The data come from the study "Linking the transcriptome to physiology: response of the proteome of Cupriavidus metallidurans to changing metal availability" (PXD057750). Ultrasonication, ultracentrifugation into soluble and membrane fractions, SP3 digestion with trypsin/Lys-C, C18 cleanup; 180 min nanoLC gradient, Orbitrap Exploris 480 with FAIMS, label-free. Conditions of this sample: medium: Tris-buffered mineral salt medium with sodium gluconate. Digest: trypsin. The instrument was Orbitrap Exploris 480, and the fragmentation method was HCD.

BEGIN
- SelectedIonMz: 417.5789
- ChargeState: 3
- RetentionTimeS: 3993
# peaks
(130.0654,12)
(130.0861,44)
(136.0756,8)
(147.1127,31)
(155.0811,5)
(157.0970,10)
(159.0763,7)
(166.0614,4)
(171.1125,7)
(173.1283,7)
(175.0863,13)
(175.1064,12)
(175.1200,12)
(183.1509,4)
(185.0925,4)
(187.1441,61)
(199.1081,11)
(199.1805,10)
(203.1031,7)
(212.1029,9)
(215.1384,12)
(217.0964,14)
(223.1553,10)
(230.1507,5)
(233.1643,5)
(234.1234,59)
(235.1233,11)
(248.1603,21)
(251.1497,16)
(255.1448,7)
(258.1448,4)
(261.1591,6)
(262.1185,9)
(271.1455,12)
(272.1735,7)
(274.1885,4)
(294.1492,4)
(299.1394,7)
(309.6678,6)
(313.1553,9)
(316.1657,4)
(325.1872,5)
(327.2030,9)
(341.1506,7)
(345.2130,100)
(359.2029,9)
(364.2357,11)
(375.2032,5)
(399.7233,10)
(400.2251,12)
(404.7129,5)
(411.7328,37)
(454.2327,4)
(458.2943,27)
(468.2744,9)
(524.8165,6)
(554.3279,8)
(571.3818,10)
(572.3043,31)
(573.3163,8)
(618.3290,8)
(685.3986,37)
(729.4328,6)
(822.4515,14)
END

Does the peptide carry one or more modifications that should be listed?
No.

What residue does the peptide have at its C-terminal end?
Residue: arginine (R).

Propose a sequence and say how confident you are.
TTLLHLNVSPR
Confidence in the match: 0.99

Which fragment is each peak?
- a2, 175.1064
- y1, 175.1200
- b2-H2O, 185.0925
- b2, 203.1031
- y2-NH3, 255.1448
- y2, 272.1735
- internal LNV, 327.2030
- y3, 359.2029
- internal LLH, 364.2357
- y7++, 411.7328
- y8++, 468.2744
- y9++, 524.8165
- y6, 685.3986
- y7, 822.4515
Probably mixed in: NFLIPTK [z=2] - y1 147.1127, y2 248.1603, b2 262.1185, y3 345.2130, b3 375.2032, y4 458.2943, y5 571.3818